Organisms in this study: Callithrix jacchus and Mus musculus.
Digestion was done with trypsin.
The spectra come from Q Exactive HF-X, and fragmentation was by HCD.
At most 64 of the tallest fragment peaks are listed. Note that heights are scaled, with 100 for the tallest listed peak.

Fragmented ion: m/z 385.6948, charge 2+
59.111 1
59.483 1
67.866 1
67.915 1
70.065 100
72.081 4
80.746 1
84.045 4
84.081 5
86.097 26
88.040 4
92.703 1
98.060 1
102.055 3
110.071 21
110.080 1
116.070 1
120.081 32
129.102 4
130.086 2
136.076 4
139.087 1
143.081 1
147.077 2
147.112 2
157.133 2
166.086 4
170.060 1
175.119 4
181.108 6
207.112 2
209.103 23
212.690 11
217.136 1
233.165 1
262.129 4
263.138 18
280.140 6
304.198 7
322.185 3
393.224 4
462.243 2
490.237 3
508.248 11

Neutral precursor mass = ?
Taking the proton mass 1.00728 off the m/z and then multiplying by 2 gives 769.375 Da.

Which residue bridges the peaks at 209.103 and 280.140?
The gap comes to 71.037. The residue that fits is alanine (A), residue mass 71.037.

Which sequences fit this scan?
HAALDPF
Conf.: 95%

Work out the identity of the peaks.
- 70.065: Imm-P
- 86.097: Imm-L/I
- 88.040: Imm-D
- 110.071: Imm-H
- 120.081: Imm-F
- 143.081: internal AA
- 166.086: y1
- 181.108: a2
- 209.103: b2
- 262.129: b3-H2O
- 263.138: y2
- 280.140: b3
- 393.224: b4
- 490.237: b5-H2O
- 508.248: b5

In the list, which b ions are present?
b2, b3, b4 and b5.

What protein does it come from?
Receptor-type tyrosine-protein phosphatase zeta (PTPRZ1, A0A8I4A2K4, Callithrix jacchus), residues 209 to 215.

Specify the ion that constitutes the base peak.
At m/z 70.065: Imm-P, corresponding to the immonium ion of proline.

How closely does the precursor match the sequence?
-1.1 ppm, based on a calculated m/z of 385.6952.